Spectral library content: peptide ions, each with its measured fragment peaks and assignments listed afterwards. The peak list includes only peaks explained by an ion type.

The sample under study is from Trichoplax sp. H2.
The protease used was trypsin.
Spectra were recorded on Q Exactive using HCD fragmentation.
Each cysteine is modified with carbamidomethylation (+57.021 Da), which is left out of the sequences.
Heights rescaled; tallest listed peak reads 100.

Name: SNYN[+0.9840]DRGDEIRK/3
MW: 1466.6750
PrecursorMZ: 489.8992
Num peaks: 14
102.0551 35 E immonium
129.1022 100 y(1)-H2O
136.0754 45 Y immonium
174.0869 10 a(2)
185.0555 20 b(2)-NH3
202.0820 63 b(2)
303.2126 13 y(2)
416.2962 19 y(3)
437.2495 28 y(7)²⁺
485.7564 10 y(8)-H2O²⁺
494.7610 90 y(8)²⁺
552.2748 72 y(9)²⁺
633.8057 59 y(10)²⁺
682.3145 27 y(11)-NH3²⁺
P(correct): 99%

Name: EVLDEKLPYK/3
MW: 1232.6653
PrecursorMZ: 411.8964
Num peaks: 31
86.0969 100 L/I immonium
102.0550 6 a(1)
129.1022 45 y(1)-H2O
130.0863 17 y(1)-NH3
136.0755 16 Y immonium
147.1126 24 y(1)
201.1231 18 a(2)
204.1173 4 y(3)²⁺
211.1076 5 b(2)-H2O
217.0812 6 int(DE-CO)
229.1177 13 b(2)
233.1274 10 int(PY-CO)
245.0759 6 int(DE)
261.1227 5 int(PY)
310.1754 9 y(2)
316.1949 1 y(5)-NH3²⁺
324.7067 2 y(5)²⁺
353.2174 2 int(EKL-H2O)
358.1581 1 int(LDE)
371.2274 2 int(EKL)
380.2248 13 y(6)-H2O²⁺
389.2262 7 y(6)²⁺
407.2279 31 y(3)
438.2272 2 y(7)-NH3²⁺
439.2208 2 b(4)-H2O
446.7423 12 y(7)²⁺
486.2534 5 int(LDEK)
503.2854 7 y(8)²⁺
520.3115 8 y(4)
648.4054 5 y(5)
777.4460 1 y(6)
P(correct): 99%

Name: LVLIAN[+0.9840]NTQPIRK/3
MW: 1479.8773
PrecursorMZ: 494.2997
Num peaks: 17
129.1023 65 y(1)-H2O
130.0860 19 y(1)-NH3
147.1128 38 y(1)
185.1648 100 a(2)
200.1395 6 y(3)-NH3²⁺
213.1596 45 b(2)
303.2129 4 y(2)
326.2426 11 b(3)
428.7534 8 y(7)²⁺
486.2646 17 y(8)²⁺
513.3491 33 y(4)
521.7853 33 y(9)²⁺
578.3258 10 y(10)²⁺
634.8683 5 y(11)²⁺
635.3729 5 y(11)²⁺ 13C
971.5179 12 y(8)
1042.5591 24 y(9)
P(correct): 95%

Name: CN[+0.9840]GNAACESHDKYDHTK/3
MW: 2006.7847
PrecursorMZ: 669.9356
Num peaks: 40
147.1131 28 y(1)
225.0989 13 int(SH)
230.1506 12 y(2)-H2O
248.1607 69 y(2)
258.0544 17 b(2)-H2O
259.0394 15 b(2)-NH3
276.0652 43 b(2)
315.0787 11 b(3)-H2O
316.0602 37 b(3)-NH3
333.0874 18 b(3)
340.1230 14 int(SHD)
367.2100 44 y(3)-H2O
385.2213 99 y(3)
430.1031 56 b(4)-NH3
447.1316 10 b(4)
501.1404 67 b(5)-NH3
522.2479 12 y(8)²⁺
556.7659 9 y(9)-H2O²⁺
565.7660 48 y(9)²⁺
663.3064 15 y(5)
663.9328 46 prec-H2O³⁺
664.2658 100 prec-NH3³⁺
701.3012 10 y(11)-H2O²⁺
701.7983 32 y(11)-NH3²⁺
710.3034 54 y(11)²⁺
736.8140 40 y(12)-H2O²⁺
745.8241 71 y(12)²⁺
772.3264 11 y(13)-H2O²⁺
781.3387 68 y(13)²⁺
791.3964 14 y(6)
829.3592 9 y(14)-H2O²⁺
829.8536 29 y(14)-NH3²⁺
838.3625 35 y(14)²⁺
857.8644 11 y(15)-H2O²⁺
858.3557 34 y(15)-NH3²⁺
866.8742 50 y(15)²⁺
867.3716 58 y(15)²⁺ 13C
915.3845 18 y(16)-H2O²⁺
924.3880 78 y(16)²⁺
1259.5752 15 y(10)
P(correct): 99%